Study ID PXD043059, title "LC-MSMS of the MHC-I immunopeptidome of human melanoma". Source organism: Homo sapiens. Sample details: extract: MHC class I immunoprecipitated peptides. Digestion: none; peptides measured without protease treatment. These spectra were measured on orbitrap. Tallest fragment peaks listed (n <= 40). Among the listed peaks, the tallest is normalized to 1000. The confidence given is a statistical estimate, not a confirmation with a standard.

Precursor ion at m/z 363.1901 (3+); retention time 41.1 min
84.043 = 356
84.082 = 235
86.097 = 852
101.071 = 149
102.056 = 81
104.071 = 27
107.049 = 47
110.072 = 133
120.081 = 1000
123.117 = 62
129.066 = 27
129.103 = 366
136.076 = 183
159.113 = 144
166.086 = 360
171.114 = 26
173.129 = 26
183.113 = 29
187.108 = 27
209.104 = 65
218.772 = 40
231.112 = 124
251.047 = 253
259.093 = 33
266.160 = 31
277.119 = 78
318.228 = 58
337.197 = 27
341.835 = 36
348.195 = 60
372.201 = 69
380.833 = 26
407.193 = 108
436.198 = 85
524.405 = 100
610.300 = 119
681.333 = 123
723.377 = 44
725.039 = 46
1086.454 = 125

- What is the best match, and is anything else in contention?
  KHSQEIAQF
P(correct): 98%

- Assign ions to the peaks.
  84.08 [immonium K-NH3] | 86.10 [immonium L/I] | 101.07 [immonium Q] | 102.06 [immonium E] | 110.07 [immonium H] | 120.08 [immonium F] | 166.09 [y1] | 266.16 [b2] | 277.12 [y2-NH3] | 610.30 [b5] | 723.38 [b6]

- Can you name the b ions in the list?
  b2, b5 and b6.

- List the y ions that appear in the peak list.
  y1.